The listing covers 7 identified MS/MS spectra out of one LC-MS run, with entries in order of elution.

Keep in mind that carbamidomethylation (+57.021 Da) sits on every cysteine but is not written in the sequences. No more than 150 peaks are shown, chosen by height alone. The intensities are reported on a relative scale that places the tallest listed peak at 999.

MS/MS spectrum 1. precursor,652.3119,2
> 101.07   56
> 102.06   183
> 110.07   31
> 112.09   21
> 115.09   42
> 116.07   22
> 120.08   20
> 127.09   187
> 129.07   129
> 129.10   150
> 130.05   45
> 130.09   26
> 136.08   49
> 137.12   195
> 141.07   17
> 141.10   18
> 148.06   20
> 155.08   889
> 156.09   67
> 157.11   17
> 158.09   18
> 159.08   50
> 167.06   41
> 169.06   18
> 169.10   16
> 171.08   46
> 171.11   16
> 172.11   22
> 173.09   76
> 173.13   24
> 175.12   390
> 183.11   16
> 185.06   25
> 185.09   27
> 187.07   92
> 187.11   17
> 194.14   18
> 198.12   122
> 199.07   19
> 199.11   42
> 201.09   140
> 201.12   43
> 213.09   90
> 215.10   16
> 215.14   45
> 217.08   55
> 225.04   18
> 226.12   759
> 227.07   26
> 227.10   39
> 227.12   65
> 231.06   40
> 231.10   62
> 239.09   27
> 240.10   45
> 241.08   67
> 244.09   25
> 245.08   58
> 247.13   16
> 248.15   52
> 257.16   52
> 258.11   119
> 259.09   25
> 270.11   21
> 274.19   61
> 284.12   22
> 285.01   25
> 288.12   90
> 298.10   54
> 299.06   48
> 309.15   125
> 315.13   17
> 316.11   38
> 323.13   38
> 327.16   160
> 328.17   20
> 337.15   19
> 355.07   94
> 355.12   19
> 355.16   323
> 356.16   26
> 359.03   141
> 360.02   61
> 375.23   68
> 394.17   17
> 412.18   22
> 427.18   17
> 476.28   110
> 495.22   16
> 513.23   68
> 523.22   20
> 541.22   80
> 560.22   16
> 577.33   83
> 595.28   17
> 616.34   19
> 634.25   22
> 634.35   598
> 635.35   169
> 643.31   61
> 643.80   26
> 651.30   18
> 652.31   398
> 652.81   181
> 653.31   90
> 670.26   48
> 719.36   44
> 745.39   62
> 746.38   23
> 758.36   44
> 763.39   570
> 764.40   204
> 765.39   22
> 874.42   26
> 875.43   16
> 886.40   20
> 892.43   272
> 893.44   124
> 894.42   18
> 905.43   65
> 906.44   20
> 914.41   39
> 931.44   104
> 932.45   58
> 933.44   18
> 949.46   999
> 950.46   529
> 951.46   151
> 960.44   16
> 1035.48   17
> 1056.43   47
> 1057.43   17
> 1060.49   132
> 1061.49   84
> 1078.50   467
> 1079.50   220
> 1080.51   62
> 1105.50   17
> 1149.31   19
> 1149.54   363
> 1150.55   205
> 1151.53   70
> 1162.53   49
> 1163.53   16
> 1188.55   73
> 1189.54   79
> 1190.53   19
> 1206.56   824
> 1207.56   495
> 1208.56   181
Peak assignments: 175.12 [y1], 274.19 [y2], 375.23 [y3], 476.28 [y4], 577.33 [y5], 634.35 [y6], 763.39 [y7], 892.43 [y8], 949.46 [y9], 1078.50 [y10], 1149.54 [y11], 1206.56 [y12], 155.08 [b2], 226.12 [b3], 355.16 [b4], 412.18 [b5], 541.22 [b6], 670.26 [b7], 157.11 [y1-H2O], 158.09 [y1-NH3], 257.16 [y2-NH3], 616.34 [y6-H2O], 745.39 [y7-H2O], 874.42 [y8-H2O], 931.44 [y9-H2O], 1060.49 [y10-H2O], 1188.55 [y12-H2O], 1189.54 [y12-NH3], 337.15 [b4-H2O], 394.17 [b5-H2O], 523.22 [b6-H2O], 127.09 [a2], 198.12 [a3], 327.16 [a4], 513.23 [a6], 643.31 [precursor-H2O++], 643.80 [precursor-NH3++], 652.31 [precursor++], 101.07 [GA-CO internal], 129.07 [GA internal], 141.07 [GT-H2O internal], 159.08 [GT internal], 169.06 [EG-H2O internal], 173.09 [AE-CO internal], 173.13 [TV-CO internal], 183.11 [TV-H2O internal], 187.07 [EG internal], 201.09 [AE internal], 201.12 [TV internal], 231.10 [EE-CO internal], 240.10 [GAE-H2O internal], 241.08 [EE-H2O internal], 258.11 [GAE internal], 259.09 [EE internal], 270.11 [EGT-H2O internal], 288.12 [EGT internal], 298.10 [EGE-H2O internal], 315.13 [GAEG internal], 316.11 [EGE internal], 102.06 [Imm-E], 112.09 [Imm-R-NH3], 156.09 [b2 iso1], 227.12 [b3 iso1], 328.17 [a4 iso1], 356.16 [b4 iso1], 635.35 [y6 iso1], 652.81 [precursor++ iso1], 653.31 [precursor++ iso2], 764.40 [y7 iso1], 875.43 [y8-H2O iso1], 893.44 [y8 iso1], 932.45 [y9-H2O iso1], 950.46 [y9 iso1], 951.46 [y9 iso2], 1061.49 [y10-H2O iso1], 1079.50 [y10 iso1], 1150.55 [y11 iso1], 1190.53 [y12-NH3 iso1], 1207.56 [y12 iso1], 1208.56 [y12 iso2]
Proposed sequence: PGAEGEEGTTTVR (confidence 99%)

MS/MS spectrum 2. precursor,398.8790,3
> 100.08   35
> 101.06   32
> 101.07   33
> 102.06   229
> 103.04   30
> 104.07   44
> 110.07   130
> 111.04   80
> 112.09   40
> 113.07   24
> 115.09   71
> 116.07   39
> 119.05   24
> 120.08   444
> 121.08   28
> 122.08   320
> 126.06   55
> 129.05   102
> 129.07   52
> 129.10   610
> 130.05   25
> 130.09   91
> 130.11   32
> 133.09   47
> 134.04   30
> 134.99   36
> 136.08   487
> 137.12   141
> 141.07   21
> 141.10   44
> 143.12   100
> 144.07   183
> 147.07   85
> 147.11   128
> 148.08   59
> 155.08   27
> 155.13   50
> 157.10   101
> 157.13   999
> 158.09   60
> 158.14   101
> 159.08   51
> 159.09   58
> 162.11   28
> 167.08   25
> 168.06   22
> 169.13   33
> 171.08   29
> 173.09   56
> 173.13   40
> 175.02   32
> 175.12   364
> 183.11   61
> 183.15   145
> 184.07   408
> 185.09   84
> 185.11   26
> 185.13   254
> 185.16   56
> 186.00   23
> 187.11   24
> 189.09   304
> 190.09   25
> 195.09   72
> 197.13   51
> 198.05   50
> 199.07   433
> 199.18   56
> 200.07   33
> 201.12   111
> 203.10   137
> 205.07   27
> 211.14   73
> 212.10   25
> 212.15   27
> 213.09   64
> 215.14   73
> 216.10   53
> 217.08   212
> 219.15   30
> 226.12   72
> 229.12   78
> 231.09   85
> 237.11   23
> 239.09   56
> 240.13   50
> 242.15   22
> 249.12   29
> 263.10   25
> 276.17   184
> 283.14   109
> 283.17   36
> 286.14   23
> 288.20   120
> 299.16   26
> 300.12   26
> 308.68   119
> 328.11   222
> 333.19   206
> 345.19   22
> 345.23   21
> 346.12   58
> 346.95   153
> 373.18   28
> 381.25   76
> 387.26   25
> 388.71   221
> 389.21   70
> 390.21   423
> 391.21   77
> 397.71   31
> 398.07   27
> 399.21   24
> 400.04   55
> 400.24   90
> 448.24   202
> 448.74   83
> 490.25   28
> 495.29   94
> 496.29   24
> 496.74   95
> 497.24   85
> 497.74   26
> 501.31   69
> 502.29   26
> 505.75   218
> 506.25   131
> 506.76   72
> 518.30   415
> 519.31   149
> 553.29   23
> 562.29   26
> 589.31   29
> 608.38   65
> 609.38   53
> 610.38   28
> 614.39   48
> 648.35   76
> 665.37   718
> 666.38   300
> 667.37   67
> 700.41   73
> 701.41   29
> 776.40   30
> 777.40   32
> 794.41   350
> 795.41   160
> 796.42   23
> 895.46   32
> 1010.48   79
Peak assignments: 175.12 [y1], 276.17 [y2], 390.21 [y3], 518.30 [y4], 665.37 [y5], 333.19 [y5++], 794.41 [y6], 895.46 [y7], 448.24 [y7++], 299.16 [y7+++], 505.75 [y8++], 562.29 [y9++], 185.13 [b2], 158.09 [y1-NH3], 373.18 [y3-NH3], 648.35 [y5-NH3], 776.40 [y6-H2O], 388.71 [y6-H2O++], 496.74 [y8-H2O++], 497.24 [y8-NH3++], 553.29 [y9-H2O++], 157.13 [a2], 189.09 [N[Deamidated]T-CO internal], 199.07 [N[Deamidated]T-H2O internal], 201.12 [IN[Deamidated]-CO internal], 216.10 [NT internal], 217.08 [N[Deamidated]T internal], 229.12 [IN[Deamidated] internal], 328.11 [N[Deamidated]TE-H2O internal], 346.12 [N[Deamidated]TE internal], 102.06 [Imm-E], 112.09 [Imm-R-NH3], 120.08 [Imm-F], 121.08 [Imm-F iso1], 158.14 [a2 iso1], 190.09 [N[Deamidated]T-CO internal iso1], 200.07 [N[Deamidated]T-H2O internal iso1], 389.21 [y6-H2O++ iso1], 391.21 [y3 iso1], 448.74 [y7++ iso1], 497.74 [y8-NH3++ iso1], 506.25 [y8++ iso1], 506.76 [y8++ iso2], 519.31 [y4 iso1], 666.38 [y5 iso1], 667.37 [y5 iso2], 795.41 [y6 iso1], 796.42 [y6 iso2]
Proposed sequence: AIN[Deamidated]TEFKNTR (confidence 99%)

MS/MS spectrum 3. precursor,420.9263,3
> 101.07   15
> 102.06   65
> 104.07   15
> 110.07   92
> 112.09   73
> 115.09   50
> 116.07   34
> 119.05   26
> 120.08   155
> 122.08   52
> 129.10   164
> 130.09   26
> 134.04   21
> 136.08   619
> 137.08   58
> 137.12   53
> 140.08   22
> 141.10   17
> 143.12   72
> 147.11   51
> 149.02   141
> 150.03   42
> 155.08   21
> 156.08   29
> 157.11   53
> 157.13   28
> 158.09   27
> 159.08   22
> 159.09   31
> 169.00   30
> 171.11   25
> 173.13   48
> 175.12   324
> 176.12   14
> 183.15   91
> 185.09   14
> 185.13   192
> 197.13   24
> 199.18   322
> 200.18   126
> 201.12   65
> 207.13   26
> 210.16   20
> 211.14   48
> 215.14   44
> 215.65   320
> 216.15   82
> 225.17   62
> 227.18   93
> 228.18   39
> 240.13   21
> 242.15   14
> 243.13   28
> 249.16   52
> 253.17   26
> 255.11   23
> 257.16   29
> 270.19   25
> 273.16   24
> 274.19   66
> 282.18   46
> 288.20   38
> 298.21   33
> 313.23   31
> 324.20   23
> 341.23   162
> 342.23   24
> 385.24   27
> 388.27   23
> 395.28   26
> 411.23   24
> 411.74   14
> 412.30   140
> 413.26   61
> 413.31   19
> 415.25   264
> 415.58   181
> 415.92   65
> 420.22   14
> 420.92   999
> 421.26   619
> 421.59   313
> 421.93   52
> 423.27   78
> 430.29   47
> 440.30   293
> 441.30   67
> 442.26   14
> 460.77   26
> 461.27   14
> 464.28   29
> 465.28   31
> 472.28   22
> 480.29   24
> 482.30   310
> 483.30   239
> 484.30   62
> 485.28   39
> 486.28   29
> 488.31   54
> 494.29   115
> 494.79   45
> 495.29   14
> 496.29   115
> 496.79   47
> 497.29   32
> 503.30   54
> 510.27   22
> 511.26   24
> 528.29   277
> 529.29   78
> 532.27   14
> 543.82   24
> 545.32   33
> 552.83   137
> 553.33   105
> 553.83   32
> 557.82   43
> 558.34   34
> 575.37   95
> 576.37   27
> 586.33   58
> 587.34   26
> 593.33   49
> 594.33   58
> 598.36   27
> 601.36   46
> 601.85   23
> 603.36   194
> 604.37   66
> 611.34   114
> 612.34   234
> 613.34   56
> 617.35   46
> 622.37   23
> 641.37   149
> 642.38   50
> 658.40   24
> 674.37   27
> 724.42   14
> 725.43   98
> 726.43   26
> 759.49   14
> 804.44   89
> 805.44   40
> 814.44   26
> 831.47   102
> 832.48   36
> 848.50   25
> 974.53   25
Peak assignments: 175.12 [y1], 274.19 [y2], 430.29 [y3], 215.65 [y3++], 545.32 [y4], 273.16 [y4++], 658.40 [y5], 411.23 [y6++], 460.77 [y7++], 496.29 [y8++], 552.83 [y9++], 270.19 [b2], 341.23 [b3], 440.30 [b4], 603.36 [b5], 831.47 [b7], 494.29 [b8++], 543.82 [b9++], 157.11 [y1-H2O], 158.09 [y1-NH3], 257.16 [y2-NH3], 413.26 [y3-NH3], 207.13 [y3-NH3++], 528.29 [y4-NH3], 641.37 [y5-NH3], 804.44 [y6-NH3], 974.53 [y8-NH3], 253.17 [b2-NH3], 324.20 [b3-NH3], 423.27 [b4-NH3], 586.33 [b5-NH3], 814.44 [b7-NH3], 485.28 [b8-H2O++], 313.23 [a3], 412.30 [a4], 575.37 [a5], 415.25 [precursor-NH3+++], 420.92 [precursor+++], 143.12 [AV-CO internal], 157.13 [LA-CO internal], 171.11 [AV internal], 185.13 [LA internal], 112.09 [Imm-R-NH3], 136.08 [Imm-Y], 137.08 [Imm-Y iso1], 176.12 [y1 iso1], 216.15 [y3++ iso1], 342.23 [b3 iso1], 411.74 [y6++ iso1], 413.31 [a4 iso1], 415.58 [precursor-NH3+++ iso1], 415.92 [precursor-NH3+++ iso2], 421.26 [precursor+++ iso1], 421.59 [precursor+++ iso2], 421.93 [precursor+++ iso3], 441.30 [b4 iso1], 461.27 [y7++ iso1], 494.79 [b8++ iso1], 495.29 [b8++ iso2], 496.79 [y8++ iso1], 497.29 [y8++ iso2], 529.29 [y4-NH3 iso1], 553.33 [y9++ iso1], 553.83 [y9++ iso2], 576.37 [a5 iso1], 587.34 [b5-NH3 iso1], 604.37 [b5 iso1], 642.38 [y5-NH3 iso1], 805.44 [y6-NH3 iso1], 832.48 [b7 iso1]
Proposed sequence: RLAVYIDRVR (confidence 99%)

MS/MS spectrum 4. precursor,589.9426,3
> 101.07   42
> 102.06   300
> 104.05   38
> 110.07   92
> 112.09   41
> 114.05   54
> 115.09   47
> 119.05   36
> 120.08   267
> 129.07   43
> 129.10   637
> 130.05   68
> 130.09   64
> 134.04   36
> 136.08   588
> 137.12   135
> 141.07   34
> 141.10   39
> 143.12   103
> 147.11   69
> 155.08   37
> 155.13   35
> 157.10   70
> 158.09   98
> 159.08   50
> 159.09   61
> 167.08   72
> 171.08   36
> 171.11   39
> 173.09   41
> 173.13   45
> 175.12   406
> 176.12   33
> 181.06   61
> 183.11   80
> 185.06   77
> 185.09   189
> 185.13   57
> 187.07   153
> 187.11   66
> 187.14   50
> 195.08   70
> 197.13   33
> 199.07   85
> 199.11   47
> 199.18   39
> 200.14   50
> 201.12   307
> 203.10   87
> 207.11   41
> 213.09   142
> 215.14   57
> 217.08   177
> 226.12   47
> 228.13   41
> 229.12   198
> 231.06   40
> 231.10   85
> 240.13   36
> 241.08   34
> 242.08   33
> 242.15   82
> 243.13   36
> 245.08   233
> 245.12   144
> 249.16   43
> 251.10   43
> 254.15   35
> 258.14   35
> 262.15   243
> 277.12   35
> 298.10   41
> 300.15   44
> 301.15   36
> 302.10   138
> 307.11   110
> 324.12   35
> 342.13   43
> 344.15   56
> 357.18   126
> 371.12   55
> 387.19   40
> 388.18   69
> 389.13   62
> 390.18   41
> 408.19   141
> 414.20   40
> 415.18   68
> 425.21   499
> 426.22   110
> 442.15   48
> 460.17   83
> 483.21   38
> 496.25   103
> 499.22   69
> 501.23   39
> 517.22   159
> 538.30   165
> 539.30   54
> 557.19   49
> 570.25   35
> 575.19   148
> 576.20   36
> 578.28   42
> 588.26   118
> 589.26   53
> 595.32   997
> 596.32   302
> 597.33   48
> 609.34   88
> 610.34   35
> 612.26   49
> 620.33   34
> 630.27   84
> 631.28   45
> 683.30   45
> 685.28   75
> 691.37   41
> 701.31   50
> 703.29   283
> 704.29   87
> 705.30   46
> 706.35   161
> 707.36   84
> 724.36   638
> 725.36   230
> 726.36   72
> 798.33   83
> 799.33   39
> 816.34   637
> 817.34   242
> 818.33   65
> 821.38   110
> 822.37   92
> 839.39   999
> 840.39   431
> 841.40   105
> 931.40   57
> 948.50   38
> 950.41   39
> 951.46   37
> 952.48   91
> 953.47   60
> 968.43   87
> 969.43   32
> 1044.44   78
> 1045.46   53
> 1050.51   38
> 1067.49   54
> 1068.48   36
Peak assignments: 175.12 [y1], 262.15 [y2], 425.21 [y3], 538.30 [y4], 595.32 [y5], 724.36 [y6], 839.39 [y7], 952.48 [y8], 1067.49 [y9], 630.27 [b6], 701.31 [b7], 816.34 [b8], 1044.44 [b10], 158.09 [y1-NH3], 245.12 [y2-NH3], 408.19 [y3-NH3], 578.28 [y5-NH3], 706.35 [y6-H2O], 821.38 [y7-H2O], 822.37 [y7-NH3], 226.12 [b2-NH3], 683.30 [b7-H2O], 798.33 [b8-H2O], 143.12 [GL-CO internal], 159.08 [AD-CO internal], 171.11 [GL internal], 187.07 [AD internal], 199.07 [SE-H2O internal], 201.12 [DI-CO internal], 217.08 [SE internal], 229.12 [DI internal], 245.08 [DE internal], 251.10 [YS internal], 300.15 [ADI internal], 302.10 [DEG internal], 344.15 [DID internal], 415.18 [ADID internal], 102.06 [Imm-E], 112.09 [Imm-R-NH3], 136.08 [Imm-Y], 176.12 [y1 iso1], 426.22 [y3 iso1], 539.30 [y4 iso1], 596.32 [y5 iso1], 597.33 [y5 iso2], 631.28 [b6 iso1], 707.36 [y6-H2O iso1], 725.36 [y6 iso1], 799.33 [b8-H2O iso1], 817.34 [b8 iso1], 818.33 [b8 iso2], 840.39 [y7 iso1], 841.40 [y7 iso2]
Proposed sequence: [Carbamyl]-AKNGSEADIDEGLYSR (confidence 90%)

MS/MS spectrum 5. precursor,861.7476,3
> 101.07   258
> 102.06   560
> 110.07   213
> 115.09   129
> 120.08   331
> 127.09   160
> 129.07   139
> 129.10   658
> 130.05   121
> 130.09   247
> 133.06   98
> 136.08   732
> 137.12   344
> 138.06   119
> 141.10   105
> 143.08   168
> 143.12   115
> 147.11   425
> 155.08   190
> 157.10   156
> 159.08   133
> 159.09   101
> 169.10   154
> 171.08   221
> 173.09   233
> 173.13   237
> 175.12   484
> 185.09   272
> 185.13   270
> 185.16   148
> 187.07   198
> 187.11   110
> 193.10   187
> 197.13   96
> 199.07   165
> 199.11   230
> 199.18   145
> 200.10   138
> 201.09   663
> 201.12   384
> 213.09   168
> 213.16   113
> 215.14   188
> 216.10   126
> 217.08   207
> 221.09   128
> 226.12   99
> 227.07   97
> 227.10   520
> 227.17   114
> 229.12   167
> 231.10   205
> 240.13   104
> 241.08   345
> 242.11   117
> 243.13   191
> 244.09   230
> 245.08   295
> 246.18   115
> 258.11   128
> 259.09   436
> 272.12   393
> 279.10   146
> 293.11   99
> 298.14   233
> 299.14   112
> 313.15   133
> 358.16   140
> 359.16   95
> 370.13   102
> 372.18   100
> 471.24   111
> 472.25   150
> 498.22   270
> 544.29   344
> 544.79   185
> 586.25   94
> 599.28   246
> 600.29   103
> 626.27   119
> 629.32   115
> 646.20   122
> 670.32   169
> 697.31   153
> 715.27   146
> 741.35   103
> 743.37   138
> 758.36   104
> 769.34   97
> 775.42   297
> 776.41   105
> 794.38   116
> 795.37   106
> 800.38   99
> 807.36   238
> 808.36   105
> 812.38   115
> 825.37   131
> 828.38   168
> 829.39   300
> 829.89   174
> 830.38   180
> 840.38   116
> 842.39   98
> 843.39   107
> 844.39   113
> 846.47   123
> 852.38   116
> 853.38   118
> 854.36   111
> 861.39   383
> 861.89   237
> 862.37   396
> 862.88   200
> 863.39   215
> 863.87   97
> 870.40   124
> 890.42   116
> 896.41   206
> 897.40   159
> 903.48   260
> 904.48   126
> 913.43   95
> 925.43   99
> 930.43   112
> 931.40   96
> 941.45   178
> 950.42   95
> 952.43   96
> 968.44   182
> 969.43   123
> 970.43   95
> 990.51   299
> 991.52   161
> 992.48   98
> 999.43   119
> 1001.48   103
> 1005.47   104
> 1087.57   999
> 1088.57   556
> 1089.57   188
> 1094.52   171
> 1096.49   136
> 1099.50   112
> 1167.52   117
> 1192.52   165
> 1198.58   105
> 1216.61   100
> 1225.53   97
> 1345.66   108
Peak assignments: 147.11 [y1], 775.42 [y7], 846.47 [y8], 903.48 [y9], 990.51 [y10], 1087.57 [y11], 544.29 [y11++], 1216.61 [y12], 1345.66 [y13], 201.09 [b2], 272.12 [b3], 498.22 [b5], 769.34 [b8], 840.38 [b9], 968.44 [b11], 1096.49 [b12], 1167.52 [b13], 129.10 [y1-H2O], 130.09 [y1-NH3], 1198.58 [y12-H2O], 600.29 [y12-NH3++], 1099.50 [y23-NH3++], 950.42 [b11-H2O], 173.09 [a2], 812.38 [a9], 200.10 [AGA internal], 216.10 [SAG internal], 242.11 [PSG internal], 298.14 [EAP internal], 313.15 [PSGA internal], 372.18 [EEL internal], 101.07 [Imm-Q], 102.06 [Imm-E], 544.79 [y11++ iso1], 904.48 [y9 iso1], 991.52 [y10 iso1], 1088.57 [y11 iso1], 1089.57 [y11 iso2]
Proposed sequence: AEAPEPSSAGAQAAEEPSGAGSEELIK (confidence 99%)

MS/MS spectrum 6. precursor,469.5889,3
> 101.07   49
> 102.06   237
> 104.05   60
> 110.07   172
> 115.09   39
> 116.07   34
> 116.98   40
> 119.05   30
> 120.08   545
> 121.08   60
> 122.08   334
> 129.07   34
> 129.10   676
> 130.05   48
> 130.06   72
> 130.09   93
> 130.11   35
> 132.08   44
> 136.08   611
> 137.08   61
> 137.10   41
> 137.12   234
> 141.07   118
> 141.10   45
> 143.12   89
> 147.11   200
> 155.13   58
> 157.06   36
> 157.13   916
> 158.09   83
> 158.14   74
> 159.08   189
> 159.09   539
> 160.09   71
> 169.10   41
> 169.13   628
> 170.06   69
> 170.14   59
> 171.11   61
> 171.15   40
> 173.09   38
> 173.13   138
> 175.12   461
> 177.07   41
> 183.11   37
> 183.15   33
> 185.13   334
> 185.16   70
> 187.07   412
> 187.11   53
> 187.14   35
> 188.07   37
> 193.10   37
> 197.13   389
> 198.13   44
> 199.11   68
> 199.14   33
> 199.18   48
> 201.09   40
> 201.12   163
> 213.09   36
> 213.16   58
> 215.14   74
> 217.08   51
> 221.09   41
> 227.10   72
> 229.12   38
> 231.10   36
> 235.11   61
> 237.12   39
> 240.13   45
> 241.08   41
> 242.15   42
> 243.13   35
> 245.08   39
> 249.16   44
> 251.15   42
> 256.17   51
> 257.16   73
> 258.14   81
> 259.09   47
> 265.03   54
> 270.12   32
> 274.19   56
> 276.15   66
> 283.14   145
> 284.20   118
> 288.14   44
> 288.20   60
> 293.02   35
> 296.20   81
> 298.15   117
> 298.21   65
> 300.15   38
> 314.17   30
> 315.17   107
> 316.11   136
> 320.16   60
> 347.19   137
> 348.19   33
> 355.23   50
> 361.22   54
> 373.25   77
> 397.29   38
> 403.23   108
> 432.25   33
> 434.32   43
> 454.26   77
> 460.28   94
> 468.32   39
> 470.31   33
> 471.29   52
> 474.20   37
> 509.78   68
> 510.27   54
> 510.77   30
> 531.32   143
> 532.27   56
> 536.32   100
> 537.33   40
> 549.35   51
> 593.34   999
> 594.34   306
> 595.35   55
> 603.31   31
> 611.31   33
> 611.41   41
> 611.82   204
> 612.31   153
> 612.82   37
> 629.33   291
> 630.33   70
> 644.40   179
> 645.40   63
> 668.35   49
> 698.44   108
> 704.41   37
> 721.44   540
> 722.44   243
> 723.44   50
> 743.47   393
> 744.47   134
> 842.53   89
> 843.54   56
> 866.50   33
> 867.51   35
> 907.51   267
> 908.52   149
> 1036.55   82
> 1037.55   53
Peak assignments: 175.12 [y1], 274.19 [y2], 373.25 [y3], 536.32 [y4], 593.34 [y5], 721.44 [y6], 361.22 [y6++], 907.51 [y7], 454.26 [y7++], 1036.55 [y8], 611.82 [y10++], 668.35 [y11++], 185.13 [b2], 242.15 [b3], 158.09 [y1-NH3], 257.16 [y2-NH3], 704.41 [y6-NH3], 509.78 [y8-H2O++], 157.13 [a2], 300.15 [LGE internal], 316.11 [GEE internal], 320.16 [GYV internal], 102.06 [Imm-E], 136.08 [Imm-Y], 159.09 [Imm-W], 137.08 [Imm-Y iso1], 158.14 [a2 iso1], 160.09 [Imm-W iso1], 537.33 [y4 iso1], 594.34 [y5 iso1], 595.35 [y5 iso2], 612.31 [y10++ iso1], 612.82 [y10++ iso2], 722.44 [y6 iso1], 723.44 [y6 iso2], 908.52 [y7 iso1], 1037.55 [y8 iso1]
Proposed sequence: ALGEEWKGYVVR (confidence 99%)

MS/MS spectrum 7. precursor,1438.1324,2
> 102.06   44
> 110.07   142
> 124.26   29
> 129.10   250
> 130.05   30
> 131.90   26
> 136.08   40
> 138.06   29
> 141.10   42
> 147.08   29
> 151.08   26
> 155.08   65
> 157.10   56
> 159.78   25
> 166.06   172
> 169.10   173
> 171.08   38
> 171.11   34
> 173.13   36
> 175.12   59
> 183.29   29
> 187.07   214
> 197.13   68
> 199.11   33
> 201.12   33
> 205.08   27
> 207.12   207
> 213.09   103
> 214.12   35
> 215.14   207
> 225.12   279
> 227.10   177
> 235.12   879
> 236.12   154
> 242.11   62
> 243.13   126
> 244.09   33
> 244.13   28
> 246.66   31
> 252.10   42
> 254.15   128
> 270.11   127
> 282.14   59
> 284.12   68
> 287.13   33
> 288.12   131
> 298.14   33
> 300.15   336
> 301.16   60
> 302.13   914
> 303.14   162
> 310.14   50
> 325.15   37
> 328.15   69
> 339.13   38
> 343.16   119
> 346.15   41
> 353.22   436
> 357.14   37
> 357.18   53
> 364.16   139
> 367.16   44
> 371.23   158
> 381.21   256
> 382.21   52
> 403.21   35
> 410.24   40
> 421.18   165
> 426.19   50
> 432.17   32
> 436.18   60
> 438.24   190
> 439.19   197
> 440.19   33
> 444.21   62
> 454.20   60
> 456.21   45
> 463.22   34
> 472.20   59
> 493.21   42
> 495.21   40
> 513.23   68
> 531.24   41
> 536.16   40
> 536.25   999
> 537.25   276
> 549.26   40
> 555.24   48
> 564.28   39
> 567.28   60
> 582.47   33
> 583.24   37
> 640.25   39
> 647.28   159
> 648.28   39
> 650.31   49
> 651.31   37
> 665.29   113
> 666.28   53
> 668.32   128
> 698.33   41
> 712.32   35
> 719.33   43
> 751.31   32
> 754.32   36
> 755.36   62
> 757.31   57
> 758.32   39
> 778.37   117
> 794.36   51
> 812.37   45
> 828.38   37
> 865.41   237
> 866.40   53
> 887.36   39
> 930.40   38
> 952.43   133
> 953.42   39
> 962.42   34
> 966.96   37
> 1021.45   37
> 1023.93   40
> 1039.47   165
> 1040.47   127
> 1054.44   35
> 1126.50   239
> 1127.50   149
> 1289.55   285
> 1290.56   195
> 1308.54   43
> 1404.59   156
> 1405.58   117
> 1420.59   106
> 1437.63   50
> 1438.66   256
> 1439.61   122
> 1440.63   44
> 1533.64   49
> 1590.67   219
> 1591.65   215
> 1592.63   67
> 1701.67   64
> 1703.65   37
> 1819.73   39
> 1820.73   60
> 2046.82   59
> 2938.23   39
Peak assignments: 205.08 [y2], 302.13 [y3], 439.19 [y4], 536.25 [y5], 665.29 [y6], 778.37 [y7], 865.41 [y8], 952.43 [y9], 1039.47 [y10], 1126.50 [y11], 1289.55 [y12], 1404.59 [y13], 1533.64 [y14], 1590.67 [y15], 1819.73 [y17], 243.13 [b2], 300.15 [b3], 187.07 [y2-H2O], 284.12 [y3-H2O], 421.18 [y4-H2O], 647.28 [y6-H2O], 1021.45 [y10-H2O], 1701.67 [y16-NH3], 1308.54 [y26-NH3++], 225.12 [b2-H2O], 282.14 [b3-H2O], 381.21 [b4-H2O], 438.24 [b5-H2O], 567.28 [b6-H2O], 668.32 [b7-H2O], 755.36 [b8-H2O], 812.37 [b9-H2O], 102.06 [a1], 215.14 [a2], 129.10 [GV-CO internal], 141.10 [PA-CO internal], 155.08 [GP internal], 157.10 [GV internal], 169.10 [PA internal], 171.11 [LG internal], 173.13 [SL-CO internal], 199.11 [PE-CO internal], 201.12 [SL internal], 207.12 [PH-CO internal], 214.12 [GVG internal], 227.10 [PE internal], 235.12 [PH internal], 242.11 [SGP internal], 270.11 [GET-H2O internal], 287.13 [TQG internal], 288.12 [GET internal], 310.14 [PET-H2O internal], 328.15 [PET internal], 343.16 [GVGE internal], 346.15 [EPH-H2O internal], 364.16 [EPH internal], 403.21 [PHPA internal], 456.21 [PETQ internal], 513.23 [PETQG internal], 110.07 [Imm-H], 136.08 [Imm-Y], 236.12 [PH internal iso1], 301.16 [b3 iso1], 303.14 [y3 iso1], 382.21 [b4-H2O iso1], 440.19 [y4 iso1], 537.25 [y5 iso1], 648.28 [y6-H2O iso1], 953.42 [y9 iso1], 1040.47 [y10 iso1], 1127.50 [y11 iso1], 1290.56 [y12 iso1], 1820.73 [y17 iso1]
Proposed sequence: ELGVGETSGPETQGEDYSSSSLEPHPAD (confidence 99%)

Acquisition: Taxonomy: Homo sapiens. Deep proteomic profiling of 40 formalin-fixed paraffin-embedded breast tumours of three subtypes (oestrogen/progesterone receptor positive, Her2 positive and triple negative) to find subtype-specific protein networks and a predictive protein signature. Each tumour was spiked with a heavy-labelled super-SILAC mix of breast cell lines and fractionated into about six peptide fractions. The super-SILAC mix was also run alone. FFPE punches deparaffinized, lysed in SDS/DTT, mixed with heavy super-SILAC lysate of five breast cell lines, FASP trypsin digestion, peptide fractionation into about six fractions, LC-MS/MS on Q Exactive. Sample conditions: material: breast tumour tissue (FFPE) spiked with super-SILAC mix. Which fragmentation method? HCD.